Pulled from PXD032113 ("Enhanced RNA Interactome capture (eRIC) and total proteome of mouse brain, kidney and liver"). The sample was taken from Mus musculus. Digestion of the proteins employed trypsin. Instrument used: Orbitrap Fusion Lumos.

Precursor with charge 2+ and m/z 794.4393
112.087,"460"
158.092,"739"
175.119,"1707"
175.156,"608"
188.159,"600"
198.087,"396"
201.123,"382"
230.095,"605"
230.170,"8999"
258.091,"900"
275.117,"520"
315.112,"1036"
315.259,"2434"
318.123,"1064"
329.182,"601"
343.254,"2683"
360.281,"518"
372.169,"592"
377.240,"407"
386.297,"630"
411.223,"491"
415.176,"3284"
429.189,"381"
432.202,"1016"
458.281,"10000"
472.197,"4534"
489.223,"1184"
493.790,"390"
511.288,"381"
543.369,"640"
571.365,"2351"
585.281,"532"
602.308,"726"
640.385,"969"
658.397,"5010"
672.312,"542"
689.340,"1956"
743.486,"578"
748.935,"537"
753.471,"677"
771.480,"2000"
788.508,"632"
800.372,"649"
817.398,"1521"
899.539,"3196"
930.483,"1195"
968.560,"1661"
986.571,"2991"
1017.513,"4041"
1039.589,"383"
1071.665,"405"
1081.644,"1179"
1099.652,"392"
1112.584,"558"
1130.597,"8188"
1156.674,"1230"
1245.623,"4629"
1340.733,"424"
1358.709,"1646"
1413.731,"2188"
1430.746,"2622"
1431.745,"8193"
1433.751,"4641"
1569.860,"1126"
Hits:
1. (+229.16)-LDISIQSLGPC(+57.02)R	0.99
Chemical formula: C65[13C]4H119N18[15N]O21S | Calculated mass: 1586.8653 Da | Intensity explained: 76% | Backbone bonds with an ion: 10 of 11 | Protein: Agrin (Agrn, A2ASQ1) | Protein positions: 854-865
Assignments:
  175.119 y1
  432.202 y3
  489.223 y4
  602.308 y5
  689.340 y6
  817.398 y7
  930.483 y8
  1017.513 y9
  1130.597 y10
  1245.623 y11
  343.254 b1
  458.281 b2
  571.365 b3
  658.397 b4
  771.480 b5
  899.539 b6
  986.571 b7
  1099.652 b8
  1156.674 b9
  158.092 y1-NH3
  318.123 y2-NH3
  415.176 y3-NH3
  472.197 y4-NH3
  585.281 y5-NH3
  672.312 y6-NH3
  800.372 y7-NH3
  1112.584 y10-H2O
  640.385 b4-H2O
  753.471 b5-H2O
  968.560 b7-H2O
  1081.644 b8-H2O
  315.259 a1
  543.369 a3
  743.486 a5
  1071.665 a8
  201.123 int IS
  230.095 int PC(+57.02)-CO
  258.091 int PC(+57.02)
  315.112 int GPC(+57.02)
  329.182 int SIQ
  112.087 immonium R-NH3
  230.170 whole tag